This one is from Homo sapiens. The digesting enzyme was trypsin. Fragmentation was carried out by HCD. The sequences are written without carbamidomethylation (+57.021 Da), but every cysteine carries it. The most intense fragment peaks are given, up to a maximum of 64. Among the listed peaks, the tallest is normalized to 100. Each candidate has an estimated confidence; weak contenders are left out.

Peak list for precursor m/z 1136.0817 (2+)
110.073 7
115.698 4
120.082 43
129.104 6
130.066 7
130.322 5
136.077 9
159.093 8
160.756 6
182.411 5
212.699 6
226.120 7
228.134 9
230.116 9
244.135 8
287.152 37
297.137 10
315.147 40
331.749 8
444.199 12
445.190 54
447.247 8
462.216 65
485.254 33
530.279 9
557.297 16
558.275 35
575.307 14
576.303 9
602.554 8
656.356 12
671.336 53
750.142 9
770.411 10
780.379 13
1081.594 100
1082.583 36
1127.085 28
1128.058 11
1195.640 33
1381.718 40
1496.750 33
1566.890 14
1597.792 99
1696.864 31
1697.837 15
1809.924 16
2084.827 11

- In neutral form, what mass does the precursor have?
  It is 2270.149 Da, since (m/z − 1.00728) × 2 gives that value.

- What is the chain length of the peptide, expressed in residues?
  A total of 17 residues.

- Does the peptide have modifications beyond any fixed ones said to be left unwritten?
  No modification to report.

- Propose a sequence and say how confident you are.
  QWFLVTDWNPLTVWFYR 0.99

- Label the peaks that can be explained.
  485.254	y3
671.336	y4
770.411	y5
1081.594	y8
1195.640	y9
1381.718	y10
1496.750	y11
1597.792	y12
1696.864	y13
315.147	b2
462.216	b3
575.307	b4
297.137	b2-H2O
445.190	b3-NH3
557.297	b4-H2O
558.275	b4-NH3
656.356	b5-H2O
287.152	a2
1127.085	prec-H2O(2+)
120.082	immonium F
136.077	immonium Y
159.093	immonium W

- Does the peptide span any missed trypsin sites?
  Zero.

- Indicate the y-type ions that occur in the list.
  y3, y4, y5, y8, y9, y10, y11, y12 and y13.

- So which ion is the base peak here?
  The peak at m/z 1081.594 is the ion y8, which here means the last 8 residues (PLTVWFYR), charge 1+.

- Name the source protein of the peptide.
  Tubulin monoglycylase TTLL3 (TTLL3, Q9Y4R7), residues 339 to 355.